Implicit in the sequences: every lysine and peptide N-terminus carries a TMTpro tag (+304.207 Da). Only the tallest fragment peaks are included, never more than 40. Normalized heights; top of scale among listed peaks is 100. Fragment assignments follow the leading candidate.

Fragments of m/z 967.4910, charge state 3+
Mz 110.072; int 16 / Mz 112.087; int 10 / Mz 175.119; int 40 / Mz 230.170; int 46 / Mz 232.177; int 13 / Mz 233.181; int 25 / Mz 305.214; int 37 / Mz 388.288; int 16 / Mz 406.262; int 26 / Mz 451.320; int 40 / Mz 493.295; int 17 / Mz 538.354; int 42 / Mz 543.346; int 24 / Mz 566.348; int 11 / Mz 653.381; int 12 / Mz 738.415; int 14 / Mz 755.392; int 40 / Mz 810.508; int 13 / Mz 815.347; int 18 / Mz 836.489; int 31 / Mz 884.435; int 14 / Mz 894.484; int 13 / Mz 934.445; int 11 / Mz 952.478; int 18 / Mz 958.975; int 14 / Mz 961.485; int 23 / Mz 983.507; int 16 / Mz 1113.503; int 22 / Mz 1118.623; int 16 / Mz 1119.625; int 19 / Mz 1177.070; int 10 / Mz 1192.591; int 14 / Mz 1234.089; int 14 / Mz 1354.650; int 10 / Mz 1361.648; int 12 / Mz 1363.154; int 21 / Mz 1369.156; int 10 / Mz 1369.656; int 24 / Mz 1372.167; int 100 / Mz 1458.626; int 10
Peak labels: y1 +K (451.320), y2 +S (538.354), y3 +D (653.381), y4++ +K (543.346), y10++ (894.484), b1 +T (406.262), b2 +S (493.295), b4 +FD (755.392), b5 +E (884.435), b7 +ND (1113.503), b10 +SEE (1458.626), p-H2O+++ (961.485), tag ion (305.214)
Plausible peptides:
1) TSFDENDSEELEDKDSK, 99%
Mods: only the fixed ones; Calculated mass: 2899.4392 Da; Matched intensity: 36%; Bonds covered: 10 of 16; Protein: Eukaryotic translation initiation factor 5B (Eif5b, Q05D44); Species: Mus musculus; Observed mass: 2899.451 Da; Residues whose order the peaks leave open: F3-D4, N6-D7, S8-E10, L11-D13

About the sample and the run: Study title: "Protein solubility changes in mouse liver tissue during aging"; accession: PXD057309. Sampled organism(s): Mus musculus. Digestion of the proteins employed trypsin. The spectra come from Orbitrap Exploris 480, and fragmentation was by HCD.